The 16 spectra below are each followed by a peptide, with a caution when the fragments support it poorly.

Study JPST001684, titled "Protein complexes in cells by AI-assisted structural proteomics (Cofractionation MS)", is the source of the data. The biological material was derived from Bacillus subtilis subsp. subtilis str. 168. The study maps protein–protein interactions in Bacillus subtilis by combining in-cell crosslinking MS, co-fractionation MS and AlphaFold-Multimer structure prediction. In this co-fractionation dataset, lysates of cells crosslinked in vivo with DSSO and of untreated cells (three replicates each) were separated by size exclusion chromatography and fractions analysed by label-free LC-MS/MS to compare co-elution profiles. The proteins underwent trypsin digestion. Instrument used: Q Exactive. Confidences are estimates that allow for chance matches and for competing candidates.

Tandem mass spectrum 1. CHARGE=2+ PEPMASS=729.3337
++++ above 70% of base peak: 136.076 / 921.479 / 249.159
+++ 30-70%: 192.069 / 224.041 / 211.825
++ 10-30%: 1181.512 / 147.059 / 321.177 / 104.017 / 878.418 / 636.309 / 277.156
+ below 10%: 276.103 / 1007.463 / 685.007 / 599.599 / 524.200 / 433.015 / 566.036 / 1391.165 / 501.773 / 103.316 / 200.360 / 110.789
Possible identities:
1. YIC[+71.0371]ENQDSISSK, 0.90
Source protein: Albumin (ALB, P02768)
Observed mass: 1456.653 Da
Explained peaks:
  136.076 immonium Y
  249.159 a2
  277.156 b2
  321.177 y3
  636.309 y6
  878.418 y8
  1007.463 y9
  1181.512 y10

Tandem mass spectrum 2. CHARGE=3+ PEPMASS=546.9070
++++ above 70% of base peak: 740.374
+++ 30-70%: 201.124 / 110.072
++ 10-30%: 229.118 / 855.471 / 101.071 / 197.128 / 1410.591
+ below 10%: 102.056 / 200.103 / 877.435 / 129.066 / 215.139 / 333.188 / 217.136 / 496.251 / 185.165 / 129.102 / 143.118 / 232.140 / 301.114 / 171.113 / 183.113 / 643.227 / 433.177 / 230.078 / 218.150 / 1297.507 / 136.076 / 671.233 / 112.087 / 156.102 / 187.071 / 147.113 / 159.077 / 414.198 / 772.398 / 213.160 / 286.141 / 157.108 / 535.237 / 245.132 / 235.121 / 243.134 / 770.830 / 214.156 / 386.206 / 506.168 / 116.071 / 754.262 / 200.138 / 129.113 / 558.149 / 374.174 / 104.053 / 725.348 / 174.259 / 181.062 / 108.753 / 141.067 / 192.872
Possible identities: unassigned
Observed mass: 1637.699 Da

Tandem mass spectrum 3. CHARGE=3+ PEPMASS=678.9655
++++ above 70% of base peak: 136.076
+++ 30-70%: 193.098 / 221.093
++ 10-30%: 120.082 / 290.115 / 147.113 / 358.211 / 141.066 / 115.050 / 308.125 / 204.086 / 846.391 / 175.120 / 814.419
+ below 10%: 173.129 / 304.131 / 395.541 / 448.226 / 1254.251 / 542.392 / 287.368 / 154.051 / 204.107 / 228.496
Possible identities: no confident match
Observed mass: 2033.875 Da

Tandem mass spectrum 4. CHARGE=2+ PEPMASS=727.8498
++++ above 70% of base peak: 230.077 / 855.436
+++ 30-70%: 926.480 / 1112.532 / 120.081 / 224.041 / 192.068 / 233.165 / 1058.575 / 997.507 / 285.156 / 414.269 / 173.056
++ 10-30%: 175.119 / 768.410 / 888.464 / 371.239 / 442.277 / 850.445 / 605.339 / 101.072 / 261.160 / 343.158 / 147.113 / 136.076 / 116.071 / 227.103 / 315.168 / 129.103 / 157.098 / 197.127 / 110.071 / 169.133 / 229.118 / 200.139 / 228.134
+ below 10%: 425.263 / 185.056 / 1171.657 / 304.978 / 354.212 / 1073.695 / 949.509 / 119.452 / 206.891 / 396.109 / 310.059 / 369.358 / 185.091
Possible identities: no peptide assigned
Observed mass: 1453.685 Da

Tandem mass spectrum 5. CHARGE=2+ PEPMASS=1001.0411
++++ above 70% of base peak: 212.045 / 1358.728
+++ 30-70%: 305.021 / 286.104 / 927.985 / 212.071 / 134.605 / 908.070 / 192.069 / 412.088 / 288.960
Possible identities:
1. HIGTPHEVLEEGQTVKVK, 0.30
Observed mass: 2000.068 Da
Explained peaks:
  927.985 b17^2+
  1358.728 y12

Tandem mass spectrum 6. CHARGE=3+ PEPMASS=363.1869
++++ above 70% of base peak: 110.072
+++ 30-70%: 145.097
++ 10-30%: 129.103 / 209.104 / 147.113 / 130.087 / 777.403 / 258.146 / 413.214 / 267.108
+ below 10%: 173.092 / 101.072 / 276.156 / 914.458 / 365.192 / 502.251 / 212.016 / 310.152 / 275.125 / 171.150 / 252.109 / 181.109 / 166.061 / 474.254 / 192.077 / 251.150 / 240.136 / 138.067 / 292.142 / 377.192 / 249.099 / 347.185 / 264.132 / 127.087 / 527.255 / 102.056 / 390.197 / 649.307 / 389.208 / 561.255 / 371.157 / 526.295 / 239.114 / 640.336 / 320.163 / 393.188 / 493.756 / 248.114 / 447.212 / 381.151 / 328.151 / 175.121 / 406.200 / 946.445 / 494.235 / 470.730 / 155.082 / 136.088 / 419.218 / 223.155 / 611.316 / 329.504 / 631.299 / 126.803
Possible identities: no peptide assigned
Observed mass: 1086.539 Da

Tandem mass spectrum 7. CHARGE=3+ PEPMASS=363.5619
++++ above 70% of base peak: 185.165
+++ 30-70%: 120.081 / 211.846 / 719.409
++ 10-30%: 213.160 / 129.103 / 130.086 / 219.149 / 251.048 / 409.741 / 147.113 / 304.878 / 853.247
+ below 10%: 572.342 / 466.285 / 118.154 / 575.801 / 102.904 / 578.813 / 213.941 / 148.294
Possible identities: no confident match
Observed mass: 1087.664 Da

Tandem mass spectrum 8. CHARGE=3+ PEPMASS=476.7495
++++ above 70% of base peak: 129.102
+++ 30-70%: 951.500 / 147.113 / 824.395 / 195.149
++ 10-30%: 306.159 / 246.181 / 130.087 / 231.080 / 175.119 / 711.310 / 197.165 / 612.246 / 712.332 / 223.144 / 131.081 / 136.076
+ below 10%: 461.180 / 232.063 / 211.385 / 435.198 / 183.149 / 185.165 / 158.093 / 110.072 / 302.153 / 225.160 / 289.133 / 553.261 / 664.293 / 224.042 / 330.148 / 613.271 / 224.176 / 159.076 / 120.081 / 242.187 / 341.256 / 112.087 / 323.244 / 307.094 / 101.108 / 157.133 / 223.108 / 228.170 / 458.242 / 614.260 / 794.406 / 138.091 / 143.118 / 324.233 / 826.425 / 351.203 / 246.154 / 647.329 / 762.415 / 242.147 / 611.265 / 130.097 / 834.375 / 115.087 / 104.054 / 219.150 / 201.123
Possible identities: no confident match
Observed mass: 1427.227 Da

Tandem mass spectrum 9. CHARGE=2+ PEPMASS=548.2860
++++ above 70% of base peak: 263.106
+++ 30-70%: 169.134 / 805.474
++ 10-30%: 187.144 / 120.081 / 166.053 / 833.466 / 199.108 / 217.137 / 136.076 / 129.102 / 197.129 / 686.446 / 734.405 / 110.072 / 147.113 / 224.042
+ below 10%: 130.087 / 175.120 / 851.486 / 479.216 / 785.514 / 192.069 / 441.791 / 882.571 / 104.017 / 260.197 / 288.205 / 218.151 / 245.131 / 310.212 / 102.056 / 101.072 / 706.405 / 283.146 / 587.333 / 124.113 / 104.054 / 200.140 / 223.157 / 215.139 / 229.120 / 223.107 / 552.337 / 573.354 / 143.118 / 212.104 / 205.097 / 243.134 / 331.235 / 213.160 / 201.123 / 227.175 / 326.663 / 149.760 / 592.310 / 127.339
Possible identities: no confident match
Observed mass: 1094.557 Da

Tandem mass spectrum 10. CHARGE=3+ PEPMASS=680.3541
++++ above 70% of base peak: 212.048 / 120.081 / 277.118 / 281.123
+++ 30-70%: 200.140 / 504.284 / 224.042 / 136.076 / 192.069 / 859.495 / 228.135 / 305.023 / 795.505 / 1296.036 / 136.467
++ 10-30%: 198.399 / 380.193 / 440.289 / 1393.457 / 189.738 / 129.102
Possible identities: no confident match
Observed mass: 2038.040 Da

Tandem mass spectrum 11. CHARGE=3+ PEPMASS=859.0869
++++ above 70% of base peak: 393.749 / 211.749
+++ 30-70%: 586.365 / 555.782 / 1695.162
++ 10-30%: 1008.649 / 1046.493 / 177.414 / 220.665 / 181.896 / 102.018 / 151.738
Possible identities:
1. GSHSRKGNGLDNAC[+71.0371]IESFFSHLK, 0.40
Observed mass: 2574.239 Da
Explained peaks:
  1046.493 b19^2+

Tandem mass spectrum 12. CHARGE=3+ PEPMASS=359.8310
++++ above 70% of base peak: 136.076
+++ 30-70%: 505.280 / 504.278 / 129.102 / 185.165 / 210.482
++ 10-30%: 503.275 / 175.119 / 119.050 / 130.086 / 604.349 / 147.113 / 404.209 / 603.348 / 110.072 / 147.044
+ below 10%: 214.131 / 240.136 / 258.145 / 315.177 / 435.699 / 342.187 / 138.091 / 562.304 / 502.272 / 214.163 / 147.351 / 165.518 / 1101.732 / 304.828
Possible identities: no reliable match
Observed mass: 1076.471 Da

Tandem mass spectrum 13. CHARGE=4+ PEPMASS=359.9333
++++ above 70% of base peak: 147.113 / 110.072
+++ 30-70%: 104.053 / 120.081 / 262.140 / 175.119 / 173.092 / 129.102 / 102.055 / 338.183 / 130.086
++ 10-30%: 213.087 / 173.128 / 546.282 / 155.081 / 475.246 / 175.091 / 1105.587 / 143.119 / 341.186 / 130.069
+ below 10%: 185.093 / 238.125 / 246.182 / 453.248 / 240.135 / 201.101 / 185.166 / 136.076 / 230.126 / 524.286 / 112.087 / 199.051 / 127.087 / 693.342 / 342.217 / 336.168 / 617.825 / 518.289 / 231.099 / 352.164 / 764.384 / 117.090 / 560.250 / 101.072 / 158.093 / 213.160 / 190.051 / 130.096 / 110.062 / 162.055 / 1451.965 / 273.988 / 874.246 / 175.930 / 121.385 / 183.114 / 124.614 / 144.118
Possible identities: not identified
Observed mass: 1435.704 Da

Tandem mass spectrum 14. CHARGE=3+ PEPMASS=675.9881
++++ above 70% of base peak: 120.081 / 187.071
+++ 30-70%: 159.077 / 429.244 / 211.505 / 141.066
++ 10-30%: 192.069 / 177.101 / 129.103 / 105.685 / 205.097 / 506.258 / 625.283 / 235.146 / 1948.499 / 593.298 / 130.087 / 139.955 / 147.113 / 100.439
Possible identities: not identified
Observed mass: 2024.942 Da

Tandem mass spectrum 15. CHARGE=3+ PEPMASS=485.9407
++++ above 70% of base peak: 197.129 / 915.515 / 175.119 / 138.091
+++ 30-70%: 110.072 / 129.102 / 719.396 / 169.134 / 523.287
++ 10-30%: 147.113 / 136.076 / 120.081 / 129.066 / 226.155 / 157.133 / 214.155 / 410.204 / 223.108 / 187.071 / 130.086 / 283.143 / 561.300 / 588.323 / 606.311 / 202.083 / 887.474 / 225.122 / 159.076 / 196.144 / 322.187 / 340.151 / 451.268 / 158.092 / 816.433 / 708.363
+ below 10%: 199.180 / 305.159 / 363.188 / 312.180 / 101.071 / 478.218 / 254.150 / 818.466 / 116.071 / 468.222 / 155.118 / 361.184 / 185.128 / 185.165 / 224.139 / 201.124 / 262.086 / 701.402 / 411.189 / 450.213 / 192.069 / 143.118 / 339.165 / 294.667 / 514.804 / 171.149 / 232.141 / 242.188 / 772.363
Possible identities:
1. QIDALPVIKDTDK, 0.99
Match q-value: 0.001
Source protein: Transcriptional repressor CcpN (ccpN, O34994)
Observed mass: 1454.800 Da
Explained peaks:
  101.071 a1
  129.102 y1-H2O
  130.086 y1-NH3
  147.113 y1
  214.155 a2
  224.139 b2-H2O
  225.122 b2-NH3
  339.165 b3-H2O
  340.151 b3-NH3
  363.188 y3
  410.204 b4-H2O
  411.189 b4-NH3
  478.218 y4
  514.804 y9^2+
  523.287 b5-H2O
  606.311 y5
  719.396 y6
  818.466 y7
  915.515 y8

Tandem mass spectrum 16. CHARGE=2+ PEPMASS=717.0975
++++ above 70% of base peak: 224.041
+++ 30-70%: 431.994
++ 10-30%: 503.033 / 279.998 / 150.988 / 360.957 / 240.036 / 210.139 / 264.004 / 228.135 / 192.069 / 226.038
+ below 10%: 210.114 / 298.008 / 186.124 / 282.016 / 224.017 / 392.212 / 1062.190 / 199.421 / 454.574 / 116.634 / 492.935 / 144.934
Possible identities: not identified
Observed mass: 1432.180 Da